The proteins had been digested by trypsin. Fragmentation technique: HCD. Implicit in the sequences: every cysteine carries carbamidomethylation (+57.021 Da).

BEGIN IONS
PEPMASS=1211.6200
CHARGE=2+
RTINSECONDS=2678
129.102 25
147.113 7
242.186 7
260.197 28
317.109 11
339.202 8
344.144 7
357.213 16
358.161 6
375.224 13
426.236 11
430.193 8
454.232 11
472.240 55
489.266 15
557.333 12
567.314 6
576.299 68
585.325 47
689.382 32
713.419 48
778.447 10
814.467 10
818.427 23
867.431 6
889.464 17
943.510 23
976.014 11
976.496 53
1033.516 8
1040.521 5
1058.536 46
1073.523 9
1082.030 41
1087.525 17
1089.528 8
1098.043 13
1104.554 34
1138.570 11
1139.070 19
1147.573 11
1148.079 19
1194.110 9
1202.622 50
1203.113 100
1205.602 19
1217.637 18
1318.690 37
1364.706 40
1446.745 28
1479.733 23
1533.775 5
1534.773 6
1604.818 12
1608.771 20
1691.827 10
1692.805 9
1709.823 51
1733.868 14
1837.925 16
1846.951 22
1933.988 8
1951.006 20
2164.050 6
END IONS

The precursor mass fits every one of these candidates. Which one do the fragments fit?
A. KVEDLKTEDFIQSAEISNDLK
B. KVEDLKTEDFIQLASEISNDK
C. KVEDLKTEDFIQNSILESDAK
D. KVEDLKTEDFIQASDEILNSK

Candidate A, KVEDLKTEDFIQSAEISNDLK. Matches (b and y ions) = 39 for A, 27 for B, 25 for C and 27 for D.

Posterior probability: 99%
Fragment matches: 129.102 = y1-H2O, 147.113 = y1, 242.186 = y2-H2O, 260.197 = y2, 317.109 = int(SND), 339.202 = b3-H2O, 344.144 = int(VED), 357.213 = b3, 358.161 = int(EDL), 375.224 = y3, 430.193 = int(ISND), 454.232 = b4-H2O, 472.240 = b4, 489.266 = y4, 557.333 = a5, 567.314 = b5-H2O, 576.299 = y5, 585.325 = b5, 689.382 = y6, 713.419 = b6, 814.467 = b7, 818.427 = y7, 867.431 = b15^2, 889.464 = y8, 943.510 = b8, 976.014 = y17^2, 976.496 = y9, 1033.516 = y18^2, 1040.521 = b9-H2O, 1058.536 = b9, 1073.523 = b19-NH3^2, 1082.030 = b19^2, 1087.525 = y10-NH3, 1089.528 = y19-NH3^2, 1098.043 = y19^2, 1104.554 = y10, 1138.570 = b20^2, 1139.070 = y20-NH3^2, 1147.573 = y20^2, 1148.079 = y20^2 isotope, 1202.622 = precursor-H2O^2, 1203.113 = precursor-NH3^2, 1205.602 = b10, 1217.637 = y11, 1318.690 = b11, 1364.706 = y12, 1446.745 = b12, 1479.733 = y13, 1533.775 = b13, 1534.773 = b13 isotope, 1604.818 = b14, 1608.771 = y14, 1691.827 = y15-H2O, 1692.805 = y15-NH3, 1709.823 = y15, 1733.868 = b15, 1837.925 = y16, 1846.951 = b16, 1933.988 = b17, 1951.006 = y17